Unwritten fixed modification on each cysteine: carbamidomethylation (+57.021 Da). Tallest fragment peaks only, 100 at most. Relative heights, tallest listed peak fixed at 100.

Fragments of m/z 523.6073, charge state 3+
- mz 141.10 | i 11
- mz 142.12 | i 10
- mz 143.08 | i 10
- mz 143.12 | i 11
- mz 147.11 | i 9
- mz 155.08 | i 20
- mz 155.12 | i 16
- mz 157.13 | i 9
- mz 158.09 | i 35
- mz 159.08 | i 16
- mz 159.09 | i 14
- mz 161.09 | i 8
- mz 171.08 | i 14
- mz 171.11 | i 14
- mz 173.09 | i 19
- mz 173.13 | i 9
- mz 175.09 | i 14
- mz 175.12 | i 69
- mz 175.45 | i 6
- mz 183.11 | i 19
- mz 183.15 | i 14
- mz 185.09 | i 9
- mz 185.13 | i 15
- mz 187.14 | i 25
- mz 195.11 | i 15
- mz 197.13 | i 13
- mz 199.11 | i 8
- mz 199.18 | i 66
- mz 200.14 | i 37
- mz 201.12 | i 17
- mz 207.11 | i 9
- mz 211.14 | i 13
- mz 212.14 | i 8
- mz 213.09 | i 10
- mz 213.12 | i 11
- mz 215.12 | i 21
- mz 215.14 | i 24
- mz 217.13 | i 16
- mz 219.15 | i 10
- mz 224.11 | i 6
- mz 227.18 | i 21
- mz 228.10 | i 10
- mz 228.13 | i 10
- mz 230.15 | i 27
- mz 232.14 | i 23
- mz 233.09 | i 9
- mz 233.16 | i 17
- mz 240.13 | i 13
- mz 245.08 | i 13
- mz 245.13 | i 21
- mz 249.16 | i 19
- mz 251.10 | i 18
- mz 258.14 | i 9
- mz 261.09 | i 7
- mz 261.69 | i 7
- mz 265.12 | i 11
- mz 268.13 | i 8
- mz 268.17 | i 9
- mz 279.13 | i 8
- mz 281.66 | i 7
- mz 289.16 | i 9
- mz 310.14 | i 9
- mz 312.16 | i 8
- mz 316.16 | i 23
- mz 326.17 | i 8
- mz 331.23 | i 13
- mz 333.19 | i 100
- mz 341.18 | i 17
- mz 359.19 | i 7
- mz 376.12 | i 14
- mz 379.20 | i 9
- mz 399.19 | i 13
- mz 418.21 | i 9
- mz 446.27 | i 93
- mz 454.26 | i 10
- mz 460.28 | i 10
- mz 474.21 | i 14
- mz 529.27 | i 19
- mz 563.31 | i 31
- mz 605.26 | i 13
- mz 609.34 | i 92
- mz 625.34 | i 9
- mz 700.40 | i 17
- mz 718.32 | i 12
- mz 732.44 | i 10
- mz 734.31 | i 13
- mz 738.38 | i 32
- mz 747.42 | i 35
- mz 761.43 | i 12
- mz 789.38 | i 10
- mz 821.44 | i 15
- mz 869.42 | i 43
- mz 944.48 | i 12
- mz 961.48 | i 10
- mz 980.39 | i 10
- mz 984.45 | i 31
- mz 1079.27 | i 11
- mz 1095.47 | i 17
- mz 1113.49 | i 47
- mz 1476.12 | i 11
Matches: {"ILTKEDMEYLTGR": 0.90}
PTMs: none
Elemental formula: C68H113N17O23S
Protein: Mitochondrial respiratory chain complexes assembly protein YTA12 (MMYC01_200673, A0A175WE04)
Location: 510-522
Observed mass: 1567.800 Da
Order not shown by the fragments: T3-K4
Peak annotations: 158.09 y1-NH3, 159.08 int(TG), 175.12 y1, 187.14 int(LT-CO), 197.13 int(LT-H2O), 199.18 a2, 212.14 int(TK-H2O), 215.12 y2-NH3, 215.14 int(LT), 227.18 b2, 230.15 int(TK), 232.14 y2, 240.13 int(KE-H2O), 245.08 int(ED), 258.14 int(KE), 261.09 int(ME), 316.16 y3-NH3, 333.19 y3, 341.18 int(TKE-H2O), 359.19 int(TKE), 376.12 int(EDM), 446.27 y4, 609.34 y5, 738.38 y6, 869.42 y7, 984.45 y8, 1095.47 y9-H2O, 1113.49 y9

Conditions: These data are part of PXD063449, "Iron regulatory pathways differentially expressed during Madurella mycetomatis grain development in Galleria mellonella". This sample is of Madurella mycetomatis origin. Experimental condition: strain: MM55; material: mycelia; treatment: iron limitation; time: 7 days; medium: iron-deplete yeast nitrogen base with glucose and glutamine, pH 6.5; extract: SDS lysate, FASP tryptic digest. The peptides result from digestion with trypsin. Instrument: Q Exactive; fragmentation: HCD.